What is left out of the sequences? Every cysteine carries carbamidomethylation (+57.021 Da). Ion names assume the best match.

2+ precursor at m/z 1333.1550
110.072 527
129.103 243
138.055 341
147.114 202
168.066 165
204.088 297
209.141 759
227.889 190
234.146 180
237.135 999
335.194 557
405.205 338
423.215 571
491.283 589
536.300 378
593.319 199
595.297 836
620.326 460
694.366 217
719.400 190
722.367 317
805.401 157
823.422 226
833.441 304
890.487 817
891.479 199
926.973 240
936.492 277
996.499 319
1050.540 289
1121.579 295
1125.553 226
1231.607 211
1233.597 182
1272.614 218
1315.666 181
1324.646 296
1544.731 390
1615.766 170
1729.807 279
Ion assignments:
  110.072 immonium H
  129.103 y1-H2O
  147.114 y1
  209.141 a2
  234.146 y2
  237.135 b2
  335.194 y3
  405.205 b3-H2O
  423.215 b3
  491.283 y5
  536.300 b4
  593.319 b5
  620.326 y6
  694.366 a6
  719.400 y7
  722.367 b6
  805.401 b7-H2O
  823.422 b7
  833.441 y8
  936.492 b8
  996.499 y9
  1050.540 b9
  1121.579 b10
  1125.553 y10
  1272.614 y11
  1324.646 p-NH3++
  1544.731 y14
  1615.766 y15
  1729.807 y16
First choice: HVWLGETINAGSQFEYNVEGVTSK - 99%
Modifications: none; Molecular formula: C119H177N31O39; Precursor mass error: +5.0 ppm; Share of listed intensity explained: 74%; Cleavages seen: 19 of 23; Protein: Collagen alpha-2(I) chain (COL1A2, P08123)

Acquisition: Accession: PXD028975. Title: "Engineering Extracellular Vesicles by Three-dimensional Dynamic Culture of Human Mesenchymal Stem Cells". Taxonomy: Homo sapiens. Experimental condition: strain: primary bone marrow mesenchymal stem cells; material: extracellular vesicles from conditioned medium; treatment: 3D dynamic aggregate culture; medium: alpha-MEM with 10% EV-depleted fetal bovine serum; extract: PEG precipitation, S-trap digest, high pH reversed-phase fractionation. Enzyme: trypsin. These spectra were measured on Q Exactive HF.